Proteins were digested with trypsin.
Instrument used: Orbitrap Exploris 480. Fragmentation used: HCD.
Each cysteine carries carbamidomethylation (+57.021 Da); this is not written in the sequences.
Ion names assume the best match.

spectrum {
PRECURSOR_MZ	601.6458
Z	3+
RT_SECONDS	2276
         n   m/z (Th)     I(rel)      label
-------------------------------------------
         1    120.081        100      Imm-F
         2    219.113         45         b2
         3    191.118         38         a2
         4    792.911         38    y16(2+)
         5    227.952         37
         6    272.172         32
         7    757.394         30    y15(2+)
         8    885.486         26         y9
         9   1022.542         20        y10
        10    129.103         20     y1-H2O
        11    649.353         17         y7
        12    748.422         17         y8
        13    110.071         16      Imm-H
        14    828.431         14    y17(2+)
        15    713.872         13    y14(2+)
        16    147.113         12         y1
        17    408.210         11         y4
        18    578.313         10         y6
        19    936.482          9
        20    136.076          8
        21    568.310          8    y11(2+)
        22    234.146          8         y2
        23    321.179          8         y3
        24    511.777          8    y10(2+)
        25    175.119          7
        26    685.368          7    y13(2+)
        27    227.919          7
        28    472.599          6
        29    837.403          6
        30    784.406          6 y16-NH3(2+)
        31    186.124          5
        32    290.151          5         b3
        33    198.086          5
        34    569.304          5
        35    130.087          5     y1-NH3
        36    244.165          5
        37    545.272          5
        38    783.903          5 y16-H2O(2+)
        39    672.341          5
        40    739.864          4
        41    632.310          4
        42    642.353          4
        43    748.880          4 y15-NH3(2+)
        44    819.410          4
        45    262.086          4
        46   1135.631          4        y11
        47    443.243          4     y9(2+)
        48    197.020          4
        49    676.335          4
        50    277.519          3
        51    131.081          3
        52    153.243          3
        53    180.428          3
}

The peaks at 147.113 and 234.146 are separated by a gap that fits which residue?
Gap: 87.033 | Match: serine (S) | Residue mass: 87.032

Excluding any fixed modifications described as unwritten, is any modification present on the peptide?
None.

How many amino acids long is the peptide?
Residues: 18.

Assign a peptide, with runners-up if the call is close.
1. FAASGSFLHHVAGLSSSK, probability 99%

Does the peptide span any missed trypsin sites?
None present.

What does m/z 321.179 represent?
Ion y3 is the peak at m/z 321.179: the last 3 residues (SSK), charge 1+.

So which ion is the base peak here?
The ion at m/z 120.081 is Imm-F, corresponding to the immonium ion of phenylalanine.